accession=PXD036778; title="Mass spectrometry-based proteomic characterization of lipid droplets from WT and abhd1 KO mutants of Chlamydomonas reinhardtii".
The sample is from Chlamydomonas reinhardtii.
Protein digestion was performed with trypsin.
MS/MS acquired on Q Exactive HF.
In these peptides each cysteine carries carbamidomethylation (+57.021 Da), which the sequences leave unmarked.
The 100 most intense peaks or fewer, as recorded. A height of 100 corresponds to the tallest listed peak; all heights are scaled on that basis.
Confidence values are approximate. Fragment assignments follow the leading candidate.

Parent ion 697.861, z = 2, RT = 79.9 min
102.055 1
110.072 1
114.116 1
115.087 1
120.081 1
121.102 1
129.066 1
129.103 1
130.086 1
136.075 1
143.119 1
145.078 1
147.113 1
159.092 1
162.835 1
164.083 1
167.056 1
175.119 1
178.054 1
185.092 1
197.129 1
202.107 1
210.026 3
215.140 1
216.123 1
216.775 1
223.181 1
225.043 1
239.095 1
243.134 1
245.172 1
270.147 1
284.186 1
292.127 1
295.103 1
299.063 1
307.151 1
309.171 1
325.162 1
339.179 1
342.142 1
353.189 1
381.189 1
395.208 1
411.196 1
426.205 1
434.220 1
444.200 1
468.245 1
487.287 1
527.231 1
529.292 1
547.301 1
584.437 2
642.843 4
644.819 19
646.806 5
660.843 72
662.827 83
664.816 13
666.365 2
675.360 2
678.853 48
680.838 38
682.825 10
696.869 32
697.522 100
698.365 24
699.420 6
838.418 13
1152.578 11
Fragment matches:
y6	838.418
y9	1152.578
y5	675.360
a2	215.140
b2	243.134
y4-H2O	529.292
y1	175.119
b4-H2O	426.205
b4	444.200
y4	547.301
y3	434.220
immonium Y	136.075
y6-NH3(2+)	411.196
immonium E	102.055
Best hit: IENSLYQIQMR
Certainty: 90%
Elemental formula: C60H99N17O19S | Theoretical neutral mass: 1393.7024 Da | Bonds covered: 7 of 10 | From protein: Transmembrane 9 superfamily member (CHLRE_10g439850v5, A8IIL1) | Location: 82-92 | Neutral mass: 1393.707 Da